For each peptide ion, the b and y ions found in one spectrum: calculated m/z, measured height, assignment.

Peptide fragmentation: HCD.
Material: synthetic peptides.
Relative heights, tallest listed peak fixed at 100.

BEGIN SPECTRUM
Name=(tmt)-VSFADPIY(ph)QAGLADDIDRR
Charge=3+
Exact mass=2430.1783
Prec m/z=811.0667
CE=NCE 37
        mass/charge  Relative intensity          annotation
            166.114                  17                y2++
            175.119                  26                  y1
            280.169                  19                y4++
            329.239                  16                  b1
            331.220                  22                  y2
            337.683                  17                y5++
            395.196                   2                y6++
            416.271                   9                  b2
            430.715                   5                y7++
            446.247                   4                  y3
            515.767                  11                y9++
            551.286                   9               y10++
            559.331                  11                  y4
            563.339                  10                  b3
            615.315                   3               y11++
            634.376                  11                  b4
            674.358                   5                  y5
            736.830                   2               y12++
            749.403                 100                  b5
            789.385                   2                  y6
            841.898                  25               y14++
            846.456                   5                  b6
            959.540                  11                  b7
           1202.570                   3                  b8
END SPECTRUM

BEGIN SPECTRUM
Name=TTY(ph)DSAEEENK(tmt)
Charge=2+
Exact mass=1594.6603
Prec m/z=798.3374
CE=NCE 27
        mass/charge  Relative intensity          annotation
            203.103                  26                  b2
            376.276                  39                  y1
            446.132                  19                  b3
            490.319                  69                  y2
            561.159                  50                  b4
            619.361                  83                  y3
            648.191                  23                  b5
            697.290                  27                y9++
            719.228                  15                  b6
            748.404                 100                  y4
            848.271                  16                  b7
            877.446                  93                  y5
            948.484                  42                  y6
           1035.516                  39                  y7
           1150.542                  40                  y8
           1393.572                  13                  y9
END SPECTRUM

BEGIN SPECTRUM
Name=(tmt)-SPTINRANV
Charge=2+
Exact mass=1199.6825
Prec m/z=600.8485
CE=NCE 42
        mass/charge  Relative intensity          annotation
            118.086                   2                  y1
            232.129                   9                  y2
            303.166                   2                  y3
            317.202                 100                  b1
            414.255                   2                  b2
            442.751                   2                y8++
            449.769                  33                b6++
            459.267                  11                  y4
            485.288                   8                b7++
            515.303                  74                  b3
            542.309                  14                b8++
            573.310                   8                  y5
            628.387                  47                  b4
            686.394                   8                  y6
            742.430                  20                  b5
            787.442                   9                  y7
            884.495                  58                  y8
END SPECTRUM

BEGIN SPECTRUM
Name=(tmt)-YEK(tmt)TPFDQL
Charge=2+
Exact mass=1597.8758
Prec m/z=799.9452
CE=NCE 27
        mass/charge  Relative intensity          annotation
            393.234                   3                  b1
            490.794                   5                b4++
            522.276                   4                  b2
            612.855                   7                b6++
            619.309                   5                  y5
            670.369                 100                b7++
            734.398                  23                b8++
            879.534                   2                  b3
            980.582                   4                  b4
           1077.614                   3                  y7
           1206.657                   1                  y8
END SPECTRUM

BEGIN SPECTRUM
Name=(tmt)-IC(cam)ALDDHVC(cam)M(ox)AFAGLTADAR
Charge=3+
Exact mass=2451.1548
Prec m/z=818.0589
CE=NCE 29
        mass/charge  Relative intensity          annotation
            175.119                  13                  y1
            246.156                  83                  y2
            343.254                  12                  b1
            361.183                   3                  y3
            432.220                   3                  y4
            503.285                   3                  b2
            527.763                 100                b7++
            533.268                   9                  y5
            574.322                   7                  b3
            577.297                  34                b8++
            646.352                   4                  y6
            650.295                   4               y12++
            657.313                  40                b9++
            687.406                   8                  b4
            699.829                   2               y13++
            730.830                  24               b10++
            766.349                  30               b11++
            768.358                  11               y14++
            774.410                  44                  y8
            802.433                  40                  b5
            825.872                  23               y15++
            839.883                  16               b12++
            875.402                  12               b13++
            903.912                   8               b14++
            917.460                  84                  b6
            921.479                  41                  y9
            960.454                   3               b15++
            992.516                  38                 y10
           1054.519                  27                  b7
           1104.010                  19               b18++
           1139.551                  17                 y11
           1153.587                  10                  b8
           1299.582                  36                 y12
           1398.650                   9                 y13
END SPECTRUM

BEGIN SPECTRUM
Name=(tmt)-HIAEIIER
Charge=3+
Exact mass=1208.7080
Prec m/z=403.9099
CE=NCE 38
        mass/charge  Relative intensity          annotation
            175.119                  27                  y1
            184.118                   9                b1++
            240.660                   5                b2++
            276.179                   4                b3++
            304.162                  10                  y2
            340.700                   2                b4++
            367.229                 100                  b1
            417.246                  20                  y3
            480.313                  15                  b2
            530.330                  16                  y4
            551.350                   8                  b3
            659.372                  13                  y5
            680.393                   7                  b4
            730.409                   9                  y6
END SPECTRUM

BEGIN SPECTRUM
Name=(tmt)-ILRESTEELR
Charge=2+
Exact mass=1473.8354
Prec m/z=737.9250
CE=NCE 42
        mass/charge  Relative intensity          annotation
            175.119                 100                  y1
            288.203                  87                  y2
            343.254                  39                  b1
            417.246                  14                  y3
            456.338                  19                  b2
            465.285                   3                b6++
            529.806                   9                b7++
            546.288                   3                  y4
            594.327                   6                b8++
            612.439                   4                  b3
            647.336                   2                  y5
            650.869                   3                b9++
            734.368                   9                  y6
            741.482                   2                  b4
            863.411                   6                  y7
           1058.604                   8                  b7
           1187.647                   6                  b8
END SPECTRUM

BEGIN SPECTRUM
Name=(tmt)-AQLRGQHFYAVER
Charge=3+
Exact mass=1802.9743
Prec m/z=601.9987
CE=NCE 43
        mass/charge  Relative intensity          annotation
            175.119                 100                  y1
            301.207                  11                  b1
            304.162                   6                  y2
            349.729                   2                b4++
            403.230                   5                  y3
            429.266                  21                  b2
            442.269                   8                b6++
            461.233                   3                y7++
            474.267                   9                  y4
            510.799                  46                b7++
            542.350                   7                  b3
            584.333                  32                b8++
            637.330                  19                  y5
            665.865                  19                b9++
            688.365                   3               y11++
            701.383                  10               b10++
            755.473                   4                  b5
            784.399                  17                  y6
            883.531                   3                  b6
            921.458                   5                  y7
           1106.538                   5                  y9
END SPECTRUM

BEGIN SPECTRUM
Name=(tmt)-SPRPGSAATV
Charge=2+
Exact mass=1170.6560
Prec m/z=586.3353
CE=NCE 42
        mass/charge  Relative intensity          annotation
            118.086                  28                  y1
            219.134                 100                  y2
            290.171                   6                  y3
            317.202                 100                  b1
            362.719                   8                b5++
            406.235                  25                b6++
            441.753                  38                b7++
            477.272                  49                b8++
            527.796                  52                b9++
            570.356                  20                  b3
            602.314                  56                  y7
            811.462                  11                  b6
            855.468                  93                  y9
            882.500                  20                  b7
            953.537                  23                  b8
END SPECTRUM

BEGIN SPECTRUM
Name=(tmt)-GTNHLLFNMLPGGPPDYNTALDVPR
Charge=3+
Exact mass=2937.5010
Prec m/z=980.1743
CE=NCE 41
        mass/charge  Relative intensity          annotation
            175.119                  16                  y1
            272.172                  18                  y2
            287.192                   2                  b1
            320.174                 100                b4++
            371.240                  38                  y3
            376.716                  69                b5++
            388.239                   3                  b2
            433.258                  36                b6++
            486.267                   5                  y4
            502.282                  50                  b3
            506.793                   9                b7++
            563.814                  16                b8++
            599.351                   3                  y5
            629.334                   3                b9++
            630.815                   1               y11++
            639.341                  61                  b4
            670.388                   5                  y6
            679.341                   3               y12++
            752.425                  23                  b5
            771.436                   5                  y7
            865.509                  10                  b6
            885.479                   4                  y8
           1012.578                   3                  b7
           1048.542                  14                  y9
           1126.621                   7                  b8
           1163.569                   3                 y10
           1257.661                   2                  b9
           1260.622                   7                 y11
           1357.675                   2                 y12
           1414.696                   1                 y13
           1471.718                   2                 y14
           1568.770                   6                 y15
END SPECTRUM

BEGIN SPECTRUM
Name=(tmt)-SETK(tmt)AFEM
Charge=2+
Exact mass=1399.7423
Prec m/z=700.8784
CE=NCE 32
        mass/charge  Relative intensity          annotation
            317.202                   7                  b1
            446.245                  15                  b2
            452.779                  21                b4++
            488.297                  30                b5++
            547.292                   6                  b3
            561.832                  48                b6++
            626.353                 100                b7++
            854.464                   7                  y5
            904.550                   2                  b4
            955.512                  12                  y6
            975.588                   2                  b5
           1084.555                   8                  y7
           1122.656                   1                  b6
END SPECTRUM